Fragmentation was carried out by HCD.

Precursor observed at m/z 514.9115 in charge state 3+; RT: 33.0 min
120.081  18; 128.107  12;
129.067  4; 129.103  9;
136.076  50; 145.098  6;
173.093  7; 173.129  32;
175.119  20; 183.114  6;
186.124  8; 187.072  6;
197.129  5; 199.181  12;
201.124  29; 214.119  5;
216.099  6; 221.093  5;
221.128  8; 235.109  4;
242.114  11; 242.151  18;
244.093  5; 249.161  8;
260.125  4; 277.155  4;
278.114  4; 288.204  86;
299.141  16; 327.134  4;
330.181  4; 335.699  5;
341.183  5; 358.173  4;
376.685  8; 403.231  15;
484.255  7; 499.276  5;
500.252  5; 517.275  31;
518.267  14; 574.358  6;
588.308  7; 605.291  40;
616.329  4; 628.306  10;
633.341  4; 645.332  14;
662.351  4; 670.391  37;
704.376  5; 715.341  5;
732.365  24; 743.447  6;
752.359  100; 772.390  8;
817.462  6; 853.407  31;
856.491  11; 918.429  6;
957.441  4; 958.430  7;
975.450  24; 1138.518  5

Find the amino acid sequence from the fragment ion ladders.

A precursor at m/z 514.9115 with charge 3+ means a neutral mass of 1541.713 Da.

y ladder, starting at 19.018 for water plus a proton, read from the C-terminus:
y1 175.119: +156.101 = R
y2 288.204: +113.085 = L/I
y3 403.231: +115.027 = D
y4 517.275: +114.044 = N
y5 645.332: +128.057 = Q
y6 732.365: +87.033 = S
y? 918.429: +186.064 = a gap, perhaps W, or A + D, or E + G
y? 975.450: +57.021 = G
y? 1138.518: +163.068 = Y
Gap from the last y ion to MH+: 404.20 = a gap, not read here

The b ladder begins at 1.007 (a proton) and is read from the N-terminus:
b? 129.067: +128.060 = a gap, perhaps Q, or A + G
b? 242.151: +113.084 = L/I

Across the two ladders, b 242.151 to the complement of y 1138.518: 163.06 = Y

The steps fix [gap 128.060]LYYG[gap 186.064]SQNDLR, where a mass stands for residues that they leave open. Read L as L or I.

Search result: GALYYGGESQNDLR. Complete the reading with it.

128.060 Da is GA, whose residues add up to 128.059.
186.064 Da is GE, whose residues add up to 186.064.
Total: 1541.711 Da calculated, 1541.713 Da from the precursor.

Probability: 99%
What each peak is:
ion	m/z
y1	175.119
y2	288.204
y3	403.231
y4	517.275
y5	645.332
y6	732.365
y8	918.429
y9	975.450
y10	1138.518
b2	129.067
b3	242.151
y4-NH3	500.252
y5-NH3	628.306
y6-NH3	715.341
y6-NH3++	358.173
y9-H2O	957.441
y9-NH3	958.430
GGE internal	244.093
YGG internal	278.114
imm. Y	136.076